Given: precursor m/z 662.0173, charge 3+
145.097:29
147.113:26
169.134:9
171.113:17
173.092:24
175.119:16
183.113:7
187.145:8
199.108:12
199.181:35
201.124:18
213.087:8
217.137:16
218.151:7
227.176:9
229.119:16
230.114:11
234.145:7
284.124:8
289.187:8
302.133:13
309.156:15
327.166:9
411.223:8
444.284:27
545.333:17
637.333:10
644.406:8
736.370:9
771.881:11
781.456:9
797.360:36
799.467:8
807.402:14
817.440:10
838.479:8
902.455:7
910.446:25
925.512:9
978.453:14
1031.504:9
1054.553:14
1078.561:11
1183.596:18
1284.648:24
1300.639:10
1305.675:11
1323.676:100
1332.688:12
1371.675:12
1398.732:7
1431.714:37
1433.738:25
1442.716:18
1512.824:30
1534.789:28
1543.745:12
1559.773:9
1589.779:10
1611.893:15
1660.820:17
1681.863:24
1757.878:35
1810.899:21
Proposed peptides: {"ILPTQFTEESGHVTPSLK": "very high, 99%"}
Calculated mass: 1983.0313 Da | Intensity explained: 32% | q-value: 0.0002 | Protein match: Acyl-CoA synthetase (SRIMR7_30350, A0ABY3Z824) | Protein positions: 561-578 | Taxon: Streptomyces rimosus
Fragment matches: 147.113: y1, 444.284: y4, 545.333: y5, 644.406: y6, 781.456: y7, 838.479: y8, 925.512: y9, 1054.553: y10, 1183.596: y11, 1284.648: y12, 1431.714: y13, 1559.773: y14, 1660.820: y15, 1757.878: y16, 227.176: b2, 771.881: y14-NH3 2+, 199.181: a2, 309.156: int(PTQ-H2O), 327.166: int(PTQ)

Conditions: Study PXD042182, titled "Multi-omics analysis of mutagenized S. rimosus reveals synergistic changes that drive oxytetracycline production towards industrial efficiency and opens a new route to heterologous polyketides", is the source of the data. Source organism: Streptomyces rimosus subsp. rimosus. Experimental condition: material: cells. The sample was digested using trypsin. Instrument | Q Exactive HF. Where isotope peaks gave a fragment's charge, it was converted to its singly charged m/z.